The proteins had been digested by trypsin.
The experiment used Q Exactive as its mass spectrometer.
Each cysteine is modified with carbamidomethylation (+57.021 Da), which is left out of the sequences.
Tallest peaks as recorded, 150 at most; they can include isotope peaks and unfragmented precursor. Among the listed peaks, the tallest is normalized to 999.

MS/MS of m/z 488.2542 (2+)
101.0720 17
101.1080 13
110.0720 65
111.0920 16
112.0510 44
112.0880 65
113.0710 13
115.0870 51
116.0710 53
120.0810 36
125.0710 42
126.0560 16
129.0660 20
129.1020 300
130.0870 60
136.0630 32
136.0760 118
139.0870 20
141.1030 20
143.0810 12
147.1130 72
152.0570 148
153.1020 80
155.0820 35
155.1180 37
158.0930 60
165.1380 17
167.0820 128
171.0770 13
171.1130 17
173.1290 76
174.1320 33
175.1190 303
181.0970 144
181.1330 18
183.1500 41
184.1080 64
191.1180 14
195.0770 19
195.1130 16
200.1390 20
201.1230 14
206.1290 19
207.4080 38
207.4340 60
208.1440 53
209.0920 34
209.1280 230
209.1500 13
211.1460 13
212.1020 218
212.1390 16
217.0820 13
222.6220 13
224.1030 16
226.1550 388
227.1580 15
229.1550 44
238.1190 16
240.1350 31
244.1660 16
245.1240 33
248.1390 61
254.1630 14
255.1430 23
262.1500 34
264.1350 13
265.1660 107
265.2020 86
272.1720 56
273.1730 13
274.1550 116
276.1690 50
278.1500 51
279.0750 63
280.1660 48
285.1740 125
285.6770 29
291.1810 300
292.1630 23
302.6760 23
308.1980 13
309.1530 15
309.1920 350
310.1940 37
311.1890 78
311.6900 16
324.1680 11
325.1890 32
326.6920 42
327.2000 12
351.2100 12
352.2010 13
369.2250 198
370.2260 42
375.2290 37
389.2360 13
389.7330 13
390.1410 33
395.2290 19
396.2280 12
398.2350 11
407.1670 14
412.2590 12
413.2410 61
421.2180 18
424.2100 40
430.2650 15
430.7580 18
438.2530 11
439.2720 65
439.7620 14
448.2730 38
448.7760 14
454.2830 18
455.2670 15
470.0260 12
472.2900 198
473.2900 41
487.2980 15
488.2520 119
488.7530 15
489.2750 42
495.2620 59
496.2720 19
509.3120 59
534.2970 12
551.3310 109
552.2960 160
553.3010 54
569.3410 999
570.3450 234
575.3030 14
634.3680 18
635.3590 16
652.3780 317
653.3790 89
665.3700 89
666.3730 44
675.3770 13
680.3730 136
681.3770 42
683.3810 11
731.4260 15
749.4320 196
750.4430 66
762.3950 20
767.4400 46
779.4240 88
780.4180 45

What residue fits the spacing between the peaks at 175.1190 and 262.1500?
The gap comes to 87.0310. The residue that fits is serine (S), residue mass 87.0320.

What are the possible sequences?
1. KPT[Phospho]PPISR 0.99

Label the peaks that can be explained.
569.3410 is y5; 226.1550 is b2; 309.1920 is b3-H3PO4; 652.3780 is y6-H3PO4; 175.1190 is y1; 570.3450 is y5 isotope; 209.1280 is b2-NH3; 472.2900 is y4; 749.4320 is y7-H3PO4; 285.1740 is y5++; 488.2520 is precursor++; 551.3310 is y5-H2O; 653.3790 is y6-H3PO4 isotope; 173.1290 is int(IS-CO); 112.0880 is imm(R-NH3); 439.2720 is precursor-H3PO4++; 279.0750 is int(PT[Phospho]); 158.0930 is y1-NH3; 208.1440 is b2-H2O; 276.1690 is y5-H2O++; 326.6920 is y6-H3PO4++; 473.2900 is y4 isotope; 183.1500 is int(PI-CO); 424.2100 is y7++; 375.2290 is y3; 310.1940 is b3-H3PO4 isotope; 262.1500 is y2; 390.1410 is b3-NH3; 245.1240 is y2-NH3; 285.6770 is y5++ isotope; 395.2290 is int(PPIS); 454.2830 is y4-H2O; 195.1130 is int(PP); 227.1580 is b2 isotope; 455.2670 is y4-NH3; 488.7530 is precursor++ isotope; 407.1670 is b3; 201.1230 is int(IS); 101.1080 is a1; 308.1980 is int(PPI); 211.1460 is int(PI); 209.1500 is b2-H2O isotope

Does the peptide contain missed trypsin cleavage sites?
None.

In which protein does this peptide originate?
Arf GTPase-activating protein (NCU08811, Q7S8S4), residues 169 to 176.

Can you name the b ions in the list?
b2 and b3.

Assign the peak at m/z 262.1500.
Ion: y2. m/z: 262.1500. Corresponds to the last 2 residues (SR), charge 1+.